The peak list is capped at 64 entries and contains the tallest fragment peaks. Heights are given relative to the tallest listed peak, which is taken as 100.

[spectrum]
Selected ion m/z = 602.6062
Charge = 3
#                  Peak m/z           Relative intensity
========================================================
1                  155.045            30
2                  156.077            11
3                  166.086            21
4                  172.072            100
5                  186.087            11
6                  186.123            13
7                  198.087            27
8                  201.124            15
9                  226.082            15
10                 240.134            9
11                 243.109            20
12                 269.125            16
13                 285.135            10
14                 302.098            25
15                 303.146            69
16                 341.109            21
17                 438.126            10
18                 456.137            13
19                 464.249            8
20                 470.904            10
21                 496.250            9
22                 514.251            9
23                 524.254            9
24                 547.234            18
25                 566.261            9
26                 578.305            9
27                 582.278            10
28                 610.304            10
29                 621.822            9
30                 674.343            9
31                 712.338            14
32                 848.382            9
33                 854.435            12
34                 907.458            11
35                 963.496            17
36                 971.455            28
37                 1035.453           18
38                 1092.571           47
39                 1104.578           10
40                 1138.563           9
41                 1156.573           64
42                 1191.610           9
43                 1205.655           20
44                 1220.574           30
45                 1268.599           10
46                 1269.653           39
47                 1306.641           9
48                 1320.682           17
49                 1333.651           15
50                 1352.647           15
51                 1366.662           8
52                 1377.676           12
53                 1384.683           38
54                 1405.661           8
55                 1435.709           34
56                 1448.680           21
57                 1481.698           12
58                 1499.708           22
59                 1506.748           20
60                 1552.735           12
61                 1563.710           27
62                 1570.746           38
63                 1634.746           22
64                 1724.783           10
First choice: GNADDLGKGRQM[Oxidation]PM[Oxidation]HF
Conf.: confident, 99%
Not ruled out: n/a
Modified residues: oxidation on M12 and oxidation on M14
Calculated monoisotopic mass: 1804.7985 Da
Precursor error: -1.0 ppm
Matched intensity: 58%
Cleavages seen: 10 of 15
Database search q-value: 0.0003
Protein: 2-oxoisovalerate dehydrogenase subunit alpha, mitochondrial (bckd-1A, O45924)
Location: 163-178
Order not fixed by the main ion series: G1-N2, G9-M12, P13-M14
Peaks accounted for: y1 166.086; y2 303.146; y4 547.234; y8 1035.453; y9++ 582.278; y10 1220.574; y11 1333.651; y12 1448.680; y13 1563.710; y14 1634.746; b2 172.072; b3 243.109; y2-H2O 285.135; y8-CH4SO 971.455; y10-CH4SO 1156.573; y11-CH4SO 1269.653; y12-CH4SO 1384.683; y13-CH4SO 1499.708; y14-CH4SO 1570.746; b2-NH3 155.045; b3-NH3 226.082; b4-NH3 341.109; b5-NH3 456.137; ADD internal 302.098

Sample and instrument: This sample is of Caenorhabditis elegans origin. Sample conditions: strain: syp-4::ha(ie29); gfp::cosa-1(meIs8); genotype: HA-tagged SYP-4, GFP-tagged COSA-1; material: meiotic nuclei from germline; time: young adult (48 hours after L1); medium: peptone-enriched nematode growth medium with E. coli OP50; treatment: bait: anti-HA antibody (SYP-4::HA); extract: anti-HA immunoprecipitation, in-gel digestion. Enzymatic digestion was performed using chymotrypsin.